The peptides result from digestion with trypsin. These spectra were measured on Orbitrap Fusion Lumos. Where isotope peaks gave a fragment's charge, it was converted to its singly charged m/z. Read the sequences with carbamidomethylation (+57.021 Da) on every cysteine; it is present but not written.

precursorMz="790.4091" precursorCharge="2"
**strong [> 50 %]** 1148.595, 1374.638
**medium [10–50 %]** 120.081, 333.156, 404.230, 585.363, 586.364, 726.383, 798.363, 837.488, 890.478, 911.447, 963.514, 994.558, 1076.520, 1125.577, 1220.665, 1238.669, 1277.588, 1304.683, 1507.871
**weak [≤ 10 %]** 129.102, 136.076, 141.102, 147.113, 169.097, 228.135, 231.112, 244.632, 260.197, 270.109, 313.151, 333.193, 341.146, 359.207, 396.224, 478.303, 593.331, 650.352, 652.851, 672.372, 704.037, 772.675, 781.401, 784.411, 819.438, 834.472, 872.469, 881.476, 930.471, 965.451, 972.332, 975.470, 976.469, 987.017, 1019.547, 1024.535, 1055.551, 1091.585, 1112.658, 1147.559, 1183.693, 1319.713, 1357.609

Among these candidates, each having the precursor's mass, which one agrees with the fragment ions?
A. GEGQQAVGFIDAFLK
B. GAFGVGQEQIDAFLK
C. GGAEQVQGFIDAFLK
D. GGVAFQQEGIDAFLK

B

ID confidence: 0.99
Explained peaks: 120.08 imm(F) | 129.10 y1-H2O+ | 147.11 y1+ | 260.20 y2+ | 333.16 b4+ | 478.30 y4+ | 593.33 y5+ | 652.85 y12++ | 726.38 y13++ | 781.40 precursor-H2O++ | 834.47 y7+ | 963.51 y8+ | 1148.60 y10+ | 1304.68 y12+